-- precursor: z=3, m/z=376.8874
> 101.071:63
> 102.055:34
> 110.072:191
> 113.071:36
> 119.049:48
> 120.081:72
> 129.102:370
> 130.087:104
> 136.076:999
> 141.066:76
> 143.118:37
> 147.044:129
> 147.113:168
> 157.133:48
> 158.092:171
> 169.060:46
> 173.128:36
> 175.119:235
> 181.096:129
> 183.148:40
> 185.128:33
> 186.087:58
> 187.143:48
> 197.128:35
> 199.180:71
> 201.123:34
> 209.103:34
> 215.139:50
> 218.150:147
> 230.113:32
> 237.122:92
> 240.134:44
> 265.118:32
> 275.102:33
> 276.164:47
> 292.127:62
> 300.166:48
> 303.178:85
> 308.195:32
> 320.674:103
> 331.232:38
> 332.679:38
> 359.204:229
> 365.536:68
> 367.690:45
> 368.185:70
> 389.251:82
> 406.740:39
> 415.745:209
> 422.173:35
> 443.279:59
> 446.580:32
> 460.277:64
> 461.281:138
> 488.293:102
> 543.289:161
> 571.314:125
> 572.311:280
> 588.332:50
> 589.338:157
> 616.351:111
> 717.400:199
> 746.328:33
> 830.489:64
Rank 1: NAILTQK(cam)QR
Estimated confidence: fairly confident, 90%
Also possible: none
Chemical formula: C47H85N17O15 | Monoisotopic mass: 1127.6411 Da | Backbone bonds with an ion: 7 of 8 | Species: Mus musculus
Peak labels: imm. Q at 101.071 | a2 at 158.092 | b2-NH3 at 169.060 | y1 at 175.119 | b2 at 186.087 | y4-NH3^2 at 300.166 | y2 at 303.178 | y5^2 at 359.204 | y6-H2O^2 at 406.740 | y6^2 at 415.745 | y3 at 488.293 | int TQK(cam)Q at 543.289 | y4 at 616.351 | y5 at 717.400 | y6 at 830.489

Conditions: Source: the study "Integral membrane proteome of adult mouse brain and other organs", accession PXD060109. The sample was taken from Mus musculus. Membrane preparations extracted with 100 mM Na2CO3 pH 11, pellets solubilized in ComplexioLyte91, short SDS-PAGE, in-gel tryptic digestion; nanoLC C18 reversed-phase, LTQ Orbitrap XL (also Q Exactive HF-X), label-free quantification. Sample details: genotype: wild type; material: lung; extract: integral membrane fraction (carbonate-extracted); time: adult. Digested with trypsin.